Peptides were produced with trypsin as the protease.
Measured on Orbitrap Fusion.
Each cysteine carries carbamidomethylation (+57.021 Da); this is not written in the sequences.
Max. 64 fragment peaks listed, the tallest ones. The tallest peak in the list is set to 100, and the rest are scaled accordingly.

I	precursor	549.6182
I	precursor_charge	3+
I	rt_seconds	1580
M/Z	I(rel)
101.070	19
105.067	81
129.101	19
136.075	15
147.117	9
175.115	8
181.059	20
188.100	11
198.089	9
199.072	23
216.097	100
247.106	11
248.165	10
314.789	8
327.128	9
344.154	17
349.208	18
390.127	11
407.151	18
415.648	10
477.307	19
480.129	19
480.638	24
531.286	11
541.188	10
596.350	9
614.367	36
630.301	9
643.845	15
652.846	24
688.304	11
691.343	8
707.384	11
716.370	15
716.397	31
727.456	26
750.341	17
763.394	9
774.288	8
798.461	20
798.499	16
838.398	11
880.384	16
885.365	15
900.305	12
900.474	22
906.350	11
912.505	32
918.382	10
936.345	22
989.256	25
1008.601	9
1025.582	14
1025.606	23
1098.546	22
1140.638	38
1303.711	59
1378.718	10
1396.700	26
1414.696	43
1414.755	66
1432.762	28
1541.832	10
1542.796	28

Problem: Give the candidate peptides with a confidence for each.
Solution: SQQYDLNALHKTTK
Confidence in the match: very high

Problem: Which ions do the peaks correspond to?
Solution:
248.165  y2
349.208  y3
477.307  y4
614.367  y5
727.456  y6
1025.606  y9
1140.638  y10
1303.711  y11
716.370  y12++
216.097  b2
344.154  b3
129.101  y1-H2O
596.350  y5-H2O
1008.601  y9-NH3
643.845  y11-NH3++
1414.755  y12-NH3
707.384  y12-H2O++
1541.832  y13-H2O
1542.796  y13-NH3
198.089  b2-H2O
199.072  b2-NH3
327.128  b3-NH3
691.343  b12-H2O++
188.100  a2
101.070  Imm-Q
136.075  Imm-Y

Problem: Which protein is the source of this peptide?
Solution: Semenogelin I isoform a preproprotein (SEMG1, A4K2P2, Pan troglodytes), residues 82 to 95 (other genes whose proteins hold it: 1).

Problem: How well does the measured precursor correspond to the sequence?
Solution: The error is -5.8 ppm, given a calculated m/z of 549.6214.

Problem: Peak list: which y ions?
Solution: y2, y3, y4, y5, y6, y9, y10, y11 and y12.

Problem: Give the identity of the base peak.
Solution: At m/z 216.097: b2, corresponding to the first 2 residues (SQ), charge 1+.